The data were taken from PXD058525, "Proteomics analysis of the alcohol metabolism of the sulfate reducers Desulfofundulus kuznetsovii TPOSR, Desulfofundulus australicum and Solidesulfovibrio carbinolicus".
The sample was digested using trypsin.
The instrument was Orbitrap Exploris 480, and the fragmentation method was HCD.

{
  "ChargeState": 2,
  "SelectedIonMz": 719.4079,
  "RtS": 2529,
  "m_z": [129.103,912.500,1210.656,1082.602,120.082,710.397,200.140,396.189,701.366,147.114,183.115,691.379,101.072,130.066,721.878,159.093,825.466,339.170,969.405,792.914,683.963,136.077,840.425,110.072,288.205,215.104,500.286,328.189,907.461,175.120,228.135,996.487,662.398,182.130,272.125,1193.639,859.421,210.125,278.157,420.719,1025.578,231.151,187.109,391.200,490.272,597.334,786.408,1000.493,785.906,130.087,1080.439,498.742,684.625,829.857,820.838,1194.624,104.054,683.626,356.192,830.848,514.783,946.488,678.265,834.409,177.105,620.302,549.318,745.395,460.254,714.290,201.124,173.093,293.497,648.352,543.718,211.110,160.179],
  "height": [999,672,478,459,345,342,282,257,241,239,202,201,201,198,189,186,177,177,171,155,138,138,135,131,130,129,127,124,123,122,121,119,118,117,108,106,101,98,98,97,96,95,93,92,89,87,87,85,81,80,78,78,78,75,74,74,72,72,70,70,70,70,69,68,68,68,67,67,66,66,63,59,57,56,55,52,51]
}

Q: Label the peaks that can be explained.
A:
101.072 a1
120.082 Imm-F
136.077 Imm-Y
175.120 y1
183.115 int LS-18
200.140 a2
201.124 int LS
210.125 b2-18
211.110 b2-17
228.135 b2
288.205 y2
339.170 b3-17
356.192 b3
391.200 int YLN
396.189 b4-17
549.318 y4
662.398 y5
710.397 parent-18^2
825.466 y6
912.500 y7
1025.578 y8
1082.602 y9
1193.639 y10-17
1210.656 y10

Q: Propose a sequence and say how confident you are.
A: QVQGLSYLNFLR (90%)

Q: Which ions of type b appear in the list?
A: b2 and b3.

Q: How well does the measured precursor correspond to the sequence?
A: Against the calculated m/z of 719.3961, the error is +16.4 ppm.

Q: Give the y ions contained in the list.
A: y1, y2, y4, y5, y6, y7, y8, y9 and y10.